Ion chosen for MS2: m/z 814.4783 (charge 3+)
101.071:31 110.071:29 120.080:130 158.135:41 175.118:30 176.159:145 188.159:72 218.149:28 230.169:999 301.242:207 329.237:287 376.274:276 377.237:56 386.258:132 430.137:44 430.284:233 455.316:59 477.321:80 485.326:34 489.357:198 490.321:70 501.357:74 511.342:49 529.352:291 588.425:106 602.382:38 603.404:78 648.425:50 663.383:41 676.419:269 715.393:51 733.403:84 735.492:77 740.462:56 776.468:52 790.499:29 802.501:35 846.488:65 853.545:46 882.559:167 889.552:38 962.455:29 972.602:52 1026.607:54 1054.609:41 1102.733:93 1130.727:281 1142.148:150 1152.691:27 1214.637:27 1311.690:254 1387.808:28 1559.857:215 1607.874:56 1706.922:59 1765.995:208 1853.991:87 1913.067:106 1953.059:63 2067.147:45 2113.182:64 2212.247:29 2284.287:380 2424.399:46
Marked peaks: imm F at 120.08, cleaved tag at 230.17, a1 at 301.24, b1 at 329.24, y1 at 376.27, PC[Carbamidomethyl]GD internal at 430.14, b2 at 430.28, PK[TMT6plex] internal at 455.32, y2 at 489.36, a3 at 501.36, b3-18 at 511.34, b3 at 529.35, y3 at 588.43, FPK[TMT6plex] internal at 602.38, a4 at 648.43, b4 at 676.42, y4 at 735.49, y5 at 882.56, y7 at 1054.61, a6 at 1102.73, b6 at 1130.73, y8 at 1214.64, y9 at 1311.69, b8 at 1387.81, b10 at 1559.86, b11 at 1706.92, y11 at 1766.00, b12 at 1853.99, y12 at 1913.07, b13 at 1953.06, y14 at 2113.18
Peptide call: [TMT6plex]-VTVFPK[TMT6plex]PC[Carbamidomethyl]GDFFVLK[TMT6plex]
P(correct): 0.99
Calculated monoisotopic mass: 2440.4161 Da
Precursor error: -1.2 ppm
Intensity explained: 70%
Bonds covered: 12 of 14
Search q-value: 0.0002
Observed mass: 2440.413 Da
Residues the ladder does not order: P5-K6, G9-D10

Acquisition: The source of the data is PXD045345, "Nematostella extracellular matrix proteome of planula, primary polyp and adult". Organism of origin: Nematostella vectensis. Sample details: material: decellularized mesoglea (extracellular matrix). Digestion enzyme: trypsin. MS instrument: Q Exactive.